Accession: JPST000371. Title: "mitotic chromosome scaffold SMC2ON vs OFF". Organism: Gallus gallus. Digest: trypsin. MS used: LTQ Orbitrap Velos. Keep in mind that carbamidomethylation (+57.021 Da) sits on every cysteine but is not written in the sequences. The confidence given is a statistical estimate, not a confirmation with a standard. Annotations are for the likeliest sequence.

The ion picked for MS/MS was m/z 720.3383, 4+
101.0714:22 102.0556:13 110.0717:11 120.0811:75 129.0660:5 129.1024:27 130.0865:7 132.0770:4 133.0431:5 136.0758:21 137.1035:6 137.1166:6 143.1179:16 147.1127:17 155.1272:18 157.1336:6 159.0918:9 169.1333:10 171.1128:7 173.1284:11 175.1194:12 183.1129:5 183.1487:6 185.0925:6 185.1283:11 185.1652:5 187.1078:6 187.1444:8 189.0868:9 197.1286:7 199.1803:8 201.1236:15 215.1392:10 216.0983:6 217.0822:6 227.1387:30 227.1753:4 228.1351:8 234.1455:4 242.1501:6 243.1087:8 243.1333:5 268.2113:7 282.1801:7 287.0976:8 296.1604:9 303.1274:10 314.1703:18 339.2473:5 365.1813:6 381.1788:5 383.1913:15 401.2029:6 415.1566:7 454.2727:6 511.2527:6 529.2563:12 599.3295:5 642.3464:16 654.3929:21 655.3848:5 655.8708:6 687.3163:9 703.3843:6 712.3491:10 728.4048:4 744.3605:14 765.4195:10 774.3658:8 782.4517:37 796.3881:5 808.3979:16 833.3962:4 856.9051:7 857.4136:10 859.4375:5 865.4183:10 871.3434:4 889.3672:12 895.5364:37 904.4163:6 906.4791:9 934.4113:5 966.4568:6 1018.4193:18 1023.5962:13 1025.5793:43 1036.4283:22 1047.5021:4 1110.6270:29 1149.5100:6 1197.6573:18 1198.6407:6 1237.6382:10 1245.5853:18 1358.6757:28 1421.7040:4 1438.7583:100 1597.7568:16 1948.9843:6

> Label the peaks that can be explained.
y1: 147.11
y2: 234.15
y3: 381.18
y6: 774.37
y10: 1245.59
y11: 1358.68
y12++: 744.36
y13++: 808.40
y14++: 865.42
b2: 217.08
b6: 687.32
b8: 889.37
b9: 1036.43
b10: 1149.51
b21+++: 833.40
y1-H2O: 129.10
y1-NH3: 130.09
y13-H2O: 1597.76
y14-NH3++: 856.91
b8-H2O: 871.34
b9-H2O: 1018.42
a2: 189.09
Imm-Q: 101.07
Imm-E: 102.06
Imm-H: 110.07
Imm-F: 120.08
y14-NH3++ isotope: 857.41

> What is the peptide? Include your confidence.
DTFSHVDSFLNQELTEQLQQHM[Oxidation]SK
Match probability: 98%
Other candidates: n/a

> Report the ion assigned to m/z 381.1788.
The ion y3 accounts for m/z 381.1788: the last 3 residues (MSK), charge 1+.